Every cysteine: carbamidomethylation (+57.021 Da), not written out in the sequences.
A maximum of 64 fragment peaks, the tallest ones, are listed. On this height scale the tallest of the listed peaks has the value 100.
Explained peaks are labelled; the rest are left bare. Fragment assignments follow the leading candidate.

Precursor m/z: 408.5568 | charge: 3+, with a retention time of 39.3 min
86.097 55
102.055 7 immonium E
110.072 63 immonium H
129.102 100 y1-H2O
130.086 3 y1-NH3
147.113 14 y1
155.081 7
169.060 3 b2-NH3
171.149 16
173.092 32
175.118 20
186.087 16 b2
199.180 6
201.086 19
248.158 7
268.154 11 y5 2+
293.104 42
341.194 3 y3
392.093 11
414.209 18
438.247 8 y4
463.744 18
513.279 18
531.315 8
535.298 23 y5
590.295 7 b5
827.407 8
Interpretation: ANEKFVPPHGK
Match confidence: almost certain
Runners-up: none in contention
Molecular formula: C56H86N16O15
Calculated mass: 1222.6459 Da
Error: +2.2 ppm
Explained intensity: 48%
Cleavages seen: 6 of 10
Protein match: Branched-chain-amino-acid aminotransferase (ilvE, Q88H54)
Residues: 110-120
Species: Pseudomonas putida
Precursor neutral mass: 1222.649 Da
Order not fixed by the main ion series: A1-N2, E3-F5, H9-G10

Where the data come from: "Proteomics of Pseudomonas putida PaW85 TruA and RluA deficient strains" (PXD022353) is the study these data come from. Derived from Pseudomonas putida KT2440. Sample details: strain: PaW85 (KT2440 isogenic); material: whole cells; genotype: wild type; medium: M9 glucose + casamino acids; time: mid-log phase. enzyme=trypsin. Run on LTQ Orbitrap XL.